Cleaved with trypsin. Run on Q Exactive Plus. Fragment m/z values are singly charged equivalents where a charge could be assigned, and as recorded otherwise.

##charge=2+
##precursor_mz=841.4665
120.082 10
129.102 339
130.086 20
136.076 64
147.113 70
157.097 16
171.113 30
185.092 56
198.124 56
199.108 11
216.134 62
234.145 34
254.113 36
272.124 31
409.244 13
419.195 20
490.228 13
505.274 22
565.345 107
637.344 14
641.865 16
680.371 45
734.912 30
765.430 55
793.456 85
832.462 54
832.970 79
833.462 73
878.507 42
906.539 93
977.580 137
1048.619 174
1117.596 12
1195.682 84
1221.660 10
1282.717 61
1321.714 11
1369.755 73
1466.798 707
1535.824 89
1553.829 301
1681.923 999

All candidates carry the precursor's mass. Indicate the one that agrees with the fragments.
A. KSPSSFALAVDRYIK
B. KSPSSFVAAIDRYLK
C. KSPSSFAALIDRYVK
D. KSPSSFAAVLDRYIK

The answer is KSPSSFAALIDRYVK, option C.

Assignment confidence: 99%
Peak assignments: 120.082 is imm(F), 129.102 is y1-H2O, 130.086 is y1-NH3, 136.076 is imm(Y), 147.113 is y1, 157.097 is int(SP-CO), 185.092 is int(SP), 198.124 is b2-H2O, 199.108 is b2-NH3, 216.134 is b2, 254.113 is int(SPS-H2O), 272.124 is int(SPS), 409.244 is y3, 419.195 is int(PSSF), 490.228 is int(PSSFA), 565.345 is y4, 637.344 is b12^2, 641.865 is y11^2, 680.371 is y5, 793.456 is y6, 832.462 is parent-H2O^2, 832.970 is parent-H2O^2 M+1, 906.539 is y7, 977.580 is y8, 1048.619 is y9, 1117.596 is b11, 1195.682 is y10, 1282.717 is y11, 1369.755 is y12, 1466.798 is y13, 1535.824 is b14, 1553.829 is y14, 1681.923 is parent